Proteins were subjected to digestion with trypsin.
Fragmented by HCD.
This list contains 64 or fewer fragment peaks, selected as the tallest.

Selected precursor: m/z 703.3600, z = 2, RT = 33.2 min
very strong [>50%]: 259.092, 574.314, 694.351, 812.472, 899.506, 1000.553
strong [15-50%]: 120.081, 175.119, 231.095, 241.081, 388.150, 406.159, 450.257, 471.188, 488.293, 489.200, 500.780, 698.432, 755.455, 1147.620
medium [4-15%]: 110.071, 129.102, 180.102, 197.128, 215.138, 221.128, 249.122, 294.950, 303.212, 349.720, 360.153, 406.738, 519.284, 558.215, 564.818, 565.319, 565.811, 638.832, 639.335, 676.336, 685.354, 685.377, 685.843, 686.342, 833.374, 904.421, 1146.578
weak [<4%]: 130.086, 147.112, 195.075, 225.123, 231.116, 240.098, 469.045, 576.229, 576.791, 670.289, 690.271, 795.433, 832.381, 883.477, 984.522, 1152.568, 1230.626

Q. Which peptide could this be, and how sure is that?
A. EEFTSGGPLGQKR (firm)

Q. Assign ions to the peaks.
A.
- y1+, 175.119
- y2+, 303.212
- y4+, 488.293
- y6+, 698.432
- y6++, 349.720
- y7+, 755.455
- y8+, 812.472
- y8++, 406.738
- y9+, 899.506
- y9++, 450.257
- y10+, 1000.553
- y10++, 500.780
- y11+, 1147.620
- y11++, 574.314
- y12++, 638.832
- b2+, 259.092
- b3+, 406.159
- y8-NH3+, 795.433
- b2-H2O+, 241.081
- b3-H2O+, 388.150
- b4-H2O+, 489.200
- b5-H2O+, 576.229
- b7-H2O+, 690.271
- a2+, 231.095
- precursor-H2O++, 694.351
- int FT-CO, 221.128
- int FT, 249.122
- Imm-F, 120.081

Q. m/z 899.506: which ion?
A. At m/z 899.506: y9+, corresponding to the last 9 residues (SGGPLGQKR), charge 1+.

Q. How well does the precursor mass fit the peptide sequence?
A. Error +4.1 ppm vs. calculated m/z 703.3571.

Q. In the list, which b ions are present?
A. b2 and b3.

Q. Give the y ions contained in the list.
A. y1, y2, y4, y6, y7, y8, y9, y10, y11 and y12.